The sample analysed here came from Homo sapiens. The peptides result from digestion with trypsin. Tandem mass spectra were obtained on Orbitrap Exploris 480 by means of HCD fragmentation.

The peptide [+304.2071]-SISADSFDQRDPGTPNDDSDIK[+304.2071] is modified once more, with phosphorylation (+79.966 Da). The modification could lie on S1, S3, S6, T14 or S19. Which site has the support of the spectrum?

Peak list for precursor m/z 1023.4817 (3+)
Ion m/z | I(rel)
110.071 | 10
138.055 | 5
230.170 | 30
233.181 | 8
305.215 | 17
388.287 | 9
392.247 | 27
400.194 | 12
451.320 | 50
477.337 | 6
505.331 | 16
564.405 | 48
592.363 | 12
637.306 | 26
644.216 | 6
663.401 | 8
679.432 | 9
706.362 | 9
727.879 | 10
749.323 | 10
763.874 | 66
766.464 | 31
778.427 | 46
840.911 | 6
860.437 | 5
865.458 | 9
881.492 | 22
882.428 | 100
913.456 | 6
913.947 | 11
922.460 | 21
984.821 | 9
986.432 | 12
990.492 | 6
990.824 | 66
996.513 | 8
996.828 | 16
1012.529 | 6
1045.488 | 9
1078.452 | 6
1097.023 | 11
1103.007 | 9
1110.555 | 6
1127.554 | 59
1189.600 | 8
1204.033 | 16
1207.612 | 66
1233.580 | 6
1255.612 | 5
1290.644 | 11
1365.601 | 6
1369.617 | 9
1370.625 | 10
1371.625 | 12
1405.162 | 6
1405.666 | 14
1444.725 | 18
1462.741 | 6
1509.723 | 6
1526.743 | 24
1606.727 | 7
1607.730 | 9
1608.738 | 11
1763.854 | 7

T14 is the site: [+304.2071]-SISADSFDQRDPGT[+79.9663]PNDDSDIK[+304.2071]. y(4) at 766.464, y(5) at 881.492 and y(8) at 1207.612 can be explained by T14 but not by S19. The evidence from b(11)^2 at 763.874, b(8) at 1127.554 and b(11) at 1526.743 fits T14 and not S6. Ion evidence (b(11)^2 at 763.874, b(5) at 778.427 and b(8) at 1127.554) fits T14, not S3.

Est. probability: 99%
Fragment assignments:
ion	m/z
cleaved tag	305.215
b(1)	392.247
internal DQR	400.194
y(1)	451.320
a(2)	477.337
b(2)	505.331
y(2)	564.405
b(3)	592.363
internal PNDDSD	644.216
b(4)	663.401
y(3)	679.432
b(10)^2	706.362
b(11)^2	763.874
y(4)	766.464
b(5)	778.427
b(13)^2	840.911
b(6)	865.458
y(5)	881.492
b(14)-H3PO4^2	882.428
y(14)-H3PO4^2	922.460
precursor-H3PO4^3	990.824
y(6)	996.513
b(7)	1012.529
b(17)-H3PO4^2	1045.488
y(17)-H3PO4^2	1097.023
b(18)-H3PO4^2	1103.007
y(7)	1110.555
b(8)	1127.554
y(8)-H2O	1189.600
b(20)-H3PO4^2	1204.033
y(8)	1207.612
y(20)-H3PO4^2	1233.580
b(9)	1255.612
y(9)-H3PO4	1290.644
y(9)-H2O	1370.625
y(9)-H2O iso1	1371.625
y(11)-H3PO4	1444.725
b(11)-NH3	1509.723
b(11)	1526.743
b(14)-H3PO4	1763.854